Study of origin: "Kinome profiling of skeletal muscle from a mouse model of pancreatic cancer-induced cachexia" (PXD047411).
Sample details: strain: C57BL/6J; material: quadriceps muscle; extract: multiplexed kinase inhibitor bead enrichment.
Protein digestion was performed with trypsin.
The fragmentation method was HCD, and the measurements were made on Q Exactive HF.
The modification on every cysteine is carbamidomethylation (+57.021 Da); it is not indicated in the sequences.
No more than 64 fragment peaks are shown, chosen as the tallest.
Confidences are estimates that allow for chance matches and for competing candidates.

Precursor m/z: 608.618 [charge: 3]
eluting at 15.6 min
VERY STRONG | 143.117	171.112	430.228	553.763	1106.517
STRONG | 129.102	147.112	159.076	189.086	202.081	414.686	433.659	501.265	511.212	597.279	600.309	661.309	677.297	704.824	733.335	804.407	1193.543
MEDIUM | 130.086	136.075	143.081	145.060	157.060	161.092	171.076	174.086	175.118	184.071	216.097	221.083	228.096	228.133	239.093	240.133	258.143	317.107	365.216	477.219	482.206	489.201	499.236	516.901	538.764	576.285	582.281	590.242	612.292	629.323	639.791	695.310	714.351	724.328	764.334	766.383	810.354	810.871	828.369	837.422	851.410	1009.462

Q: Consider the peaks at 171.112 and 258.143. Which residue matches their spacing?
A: The gap comes to 87.031. The residue that fits is serine (S), residue mass 87.032.

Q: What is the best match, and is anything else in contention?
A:
1. VASTGSGASPGDAHQAPGEK (prob. 99%)

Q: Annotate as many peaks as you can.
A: y11^2 553.763, a2 143.117, b2 171.112, y11 1106.517, y4 430.228, y12^2 597.279, y1 147.112, y1-18 129.102, y14^2 661.309, GSG internal 202.081, y5 501.265, ST internal 189.086, y16^2 733.335, y12 1193.543, AS internal 159.076, y15^2 704.824, y1-17 130.086, ST-18 internal 171.076, b3 258.143, y6 629.323, ST-28 internal 161.092, y7 766.383, b3-18 240.133, y8 837.422, GSG-18 internal 184.071, y16-18^2 724.328, y10 1009.462, SGA internal 216.097, GS internal 145.060, y6-17 612.292

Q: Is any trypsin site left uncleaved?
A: There are none.